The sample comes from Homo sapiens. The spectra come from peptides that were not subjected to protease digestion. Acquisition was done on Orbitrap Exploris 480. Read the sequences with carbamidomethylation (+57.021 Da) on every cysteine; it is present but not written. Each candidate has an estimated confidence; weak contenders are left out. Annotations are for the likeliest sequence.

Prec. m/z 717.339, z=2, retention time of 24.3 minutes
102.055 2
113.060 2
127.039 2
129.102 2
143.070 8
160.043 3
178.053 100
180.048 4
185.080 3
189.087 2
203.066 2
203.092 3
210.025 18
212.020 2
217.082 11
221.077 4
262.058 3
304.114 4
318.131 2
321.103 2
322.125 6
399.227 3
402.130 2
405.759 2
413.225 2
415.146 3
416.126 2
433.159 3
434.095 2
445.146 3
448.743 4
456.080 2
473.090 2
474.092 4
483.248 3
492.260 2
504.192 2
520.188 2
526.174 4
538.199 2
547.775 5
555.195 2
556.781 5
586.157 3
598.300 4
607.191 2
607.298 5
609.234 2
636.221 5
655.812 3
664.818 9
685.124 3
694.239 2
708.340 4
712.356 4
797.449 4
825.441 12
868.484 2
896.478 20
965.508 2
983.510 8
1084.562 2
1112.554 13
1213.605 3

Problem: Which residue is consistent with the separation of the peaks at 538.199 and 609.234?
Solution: The separation is 71.035, consistent with alanine (A) at residue mass 71.037.

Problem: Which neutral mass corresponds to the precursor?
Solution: 1432.663 Da; that is (m/z − 1.00728) times 2.

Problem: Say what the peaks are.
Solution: 221.077 y2; 322.125 y3; 538.199 y5; 609.234 y6; 712.356 b6; 825.441 b7; 413.225 b7^2; 896.478 b8; 448.743 b8^2; 983.510 b9; 492.260 b9^2; 1112.554 b10; 556.781 b10^2; 1213.605 b11; 607.298 b11^2; 664.818 b12^2; 203.066 y2-H2O; 304.114 y3-H2O; 433.159 y4-H2O; 520.188 y5-H2O; 965.508 b9-H2O; 547.775 b10-H2O^2; 598.300 b11-H2O^2; 655.812 b12-H2O^2; 797.449 a7; 868.484 a8; 1084.562 a10; 708.340 precursor-H2O^2; 318.131 int. SET; 102.055 immonium E

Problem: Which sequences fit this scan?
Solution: LGPRQCIASETDS [99%]

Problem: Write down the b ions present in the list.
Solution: b6, b7, b8, b9, b10, b11 and b12.

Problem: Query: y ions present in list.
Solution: y2, y3, y5 and y6.

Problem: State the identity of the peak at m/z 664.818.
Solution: The identity of the m/z 664.818 peak is b12^2: the first 12 residues (LGPRQCIASETD), charge 2+.

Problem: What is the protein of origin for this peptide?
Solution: Left-right determination factor 1 (LEFTY1, O75610), residues 311 to 323.